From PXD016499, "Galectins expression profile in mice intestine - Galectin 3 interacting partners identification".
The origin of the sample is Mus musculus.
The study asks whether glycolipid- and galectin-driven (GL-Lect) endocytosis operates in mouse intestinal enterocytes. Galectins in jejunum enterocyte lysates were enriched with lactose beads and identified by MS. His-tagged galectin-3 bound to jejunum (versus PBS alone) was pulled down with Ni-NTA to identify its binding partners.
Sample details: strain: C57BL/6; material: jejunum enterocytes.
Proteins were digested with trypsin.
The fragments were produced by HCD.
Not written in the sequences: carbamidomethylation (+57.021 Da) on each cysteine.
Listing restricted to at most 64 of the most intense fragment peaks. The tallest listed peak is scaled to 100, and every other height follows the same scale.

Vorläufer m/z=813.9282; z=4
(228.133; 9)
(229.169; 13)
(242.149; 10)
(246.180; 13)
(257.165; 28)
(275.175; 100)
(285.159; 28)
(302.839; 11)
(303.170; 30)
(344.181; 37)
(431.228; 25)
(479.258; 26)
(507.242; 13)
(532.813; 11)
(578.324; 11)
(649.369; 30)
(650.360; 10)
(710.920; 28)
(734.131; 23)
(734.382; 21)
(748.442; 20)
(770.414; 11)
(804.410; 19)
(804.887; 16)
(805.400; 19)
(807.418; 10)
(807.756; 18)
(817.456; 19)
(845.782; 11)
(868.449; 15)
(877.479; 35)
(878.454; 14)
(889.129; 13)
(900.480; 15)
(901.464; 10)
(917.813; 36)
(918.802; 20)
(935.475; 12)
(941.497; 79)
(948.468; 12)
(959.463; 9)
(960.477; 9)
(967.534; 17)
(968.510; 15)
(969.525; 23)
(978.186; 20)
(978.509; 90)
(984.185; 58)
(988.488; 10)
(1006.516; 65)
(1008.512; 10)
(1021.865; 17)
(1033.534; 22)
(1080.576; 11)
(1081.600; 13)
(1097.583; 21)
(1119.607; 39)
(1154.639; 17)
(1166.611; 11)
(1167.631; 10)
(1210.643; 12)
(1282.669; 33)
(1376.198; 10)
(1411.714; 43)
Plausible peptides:
1. [Acetyl]-FLQASEDLLKEHYTDLKDRPFFTGLVK, probability 35%
Peaks accounted for: y2 at 246.180, a2 at 275.175, b2-H2O at 285.159, b2 at 303.170, b3 at 431.228, y9(2+) at 532.813, y12(2+) at 710.920, y21(3+) at 845.782, y15(2+) at 900.480, y23(3+) at 917.813, y24(3+) at 941.497, y25(3+) at 984.185, y26(3+) at 1021.865, y17(2+) at 1033.534, y18(2+) at 1097.583, y23(2+) at 1376.198, y24(2+) at 1411.714